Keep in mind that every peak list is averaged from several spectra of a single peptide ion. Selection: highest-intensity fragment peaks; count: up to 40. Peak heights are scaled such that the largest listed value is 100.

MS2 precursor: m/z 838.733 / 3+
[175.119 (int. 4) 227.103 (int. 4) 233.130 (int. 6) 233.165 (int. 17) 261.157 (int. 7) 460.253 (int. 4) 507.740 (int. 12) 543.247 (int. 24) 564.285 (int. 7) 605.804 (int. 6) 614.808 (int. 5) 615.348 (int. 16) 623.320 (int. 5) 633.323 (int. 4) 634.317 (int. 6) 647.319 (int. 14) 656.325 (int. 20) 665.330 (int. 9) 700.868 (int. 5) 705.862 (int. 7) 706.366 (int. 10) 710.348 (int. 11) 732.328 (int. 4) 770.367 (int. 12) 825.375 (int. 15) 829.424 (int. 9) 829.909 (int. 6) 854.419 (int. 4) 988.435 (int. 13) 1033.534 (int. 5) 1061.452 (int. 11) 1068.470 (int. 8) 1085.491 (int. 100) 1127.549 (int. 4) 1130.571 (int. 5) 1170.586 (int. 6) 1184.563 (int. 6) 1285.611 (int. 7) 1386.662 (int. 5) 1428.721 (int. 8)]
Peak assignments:
| m/z | ion |
|---|---|
| 233.17 | a2 |
| 261.16 | b2 |
| 507.74 | b8++ |
| 564.29 | b9++ |
| 605.80 | b10-H2O++ |
| 614.81 | b10++ |
| 633.32 | b5-H2O |
| 656.33 | b11-H2O++ |
| 665.33 | b11++ |
| 705.86 | b12-H2O++ |
| 706.37 | b12-NH3++ |
| 770.37 | b6-H2O |
| 1068.47 | y9-H2O |
| 1127.55 | b9 |
| 1184.56 | b20++ |
| 1428.72 | b12 |
Best candidate: FIM[+15.9949]DKHPEITTVPYDSYQN[+0.9840]AK (fairly high)
Molecular formula: C113H168N26O37S
Monoisotopic mass: 2513.1784 Da
Share of listed intensity explained: 33%
Source protein: Putative ABC transporter arginine-binding protein 2 (artI, P30859)
Order not shown by the fragments: F1-I2, M3-E8, P13-A20

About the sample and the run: Source organism: Escherichia coli. The method of fragmentation was HCD.